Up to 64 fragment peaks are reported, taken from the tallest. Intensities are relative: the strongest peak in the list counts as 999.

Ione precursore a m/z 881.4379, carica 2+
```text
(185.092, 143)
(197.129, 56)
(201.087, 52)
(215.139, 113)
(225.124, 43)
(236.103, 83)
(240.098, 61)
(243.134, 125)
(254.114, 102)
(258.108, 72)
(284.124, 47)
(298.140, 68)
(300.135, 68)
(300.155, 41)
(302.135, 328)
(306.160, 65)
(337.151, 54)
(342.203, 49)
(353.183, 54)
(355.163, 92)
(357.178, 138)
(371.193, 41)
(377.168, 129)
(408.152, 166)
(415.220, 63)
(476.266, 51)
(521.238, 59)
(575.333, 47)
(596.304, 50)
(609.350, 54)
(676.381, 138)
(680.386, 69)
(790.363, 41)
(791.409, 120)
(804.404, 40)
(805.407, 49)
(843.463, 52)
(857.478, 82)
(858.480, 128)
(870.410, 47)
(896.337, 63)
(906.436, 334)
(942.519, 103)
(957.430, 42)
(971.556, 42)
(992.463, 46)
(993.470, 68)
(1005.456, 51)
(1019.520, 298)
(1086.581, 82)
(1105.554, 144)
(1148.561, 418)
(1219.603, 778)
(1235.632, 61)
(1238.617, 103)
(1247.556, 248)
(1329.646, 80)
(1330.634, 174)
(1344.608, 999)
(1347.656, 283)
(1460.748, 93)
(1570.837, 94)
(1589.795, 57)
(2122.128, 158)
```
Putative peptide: TAELQAEIDDTVGIMR
Assignment confidence: high
Precursor error: -0.1 ppm
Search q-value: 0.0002
From protein: Synaptobrevin homolog 1 (SNC1, P31109)
Protein's organism: Saccharomyces cerevisiae
Fragment matches: 1219.603 y11, 1148.561 y10, 906.436 y8, 302.135 b3, 1019.520 y9, 1347.656 y12, 1330.634 y12-NH3, 676.381 y6, 243.134 internal EL, 791.409 y7, 215.139 internal EL-CO, 1460.748 y13, 1329.646 y12-H2O, 306.160 y2, 415.220 b4, 1589.795 y14, 353.183 internal ELQ-H2O, 201.087 internal AE, 476.266 y4, 596.304 b6-H2O, 575.333 y5, 284.124 b3-H2O, 225.124 internal EL-H2O, 371.193 internal ELQ

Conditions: The sample material stems from Saccharomyces cerevisiae. The protease here was trypsin. Analysis was carried out on Orbitrap Fusion Lumos. The software merged each recognised isotope cluster into one peak at charge 1.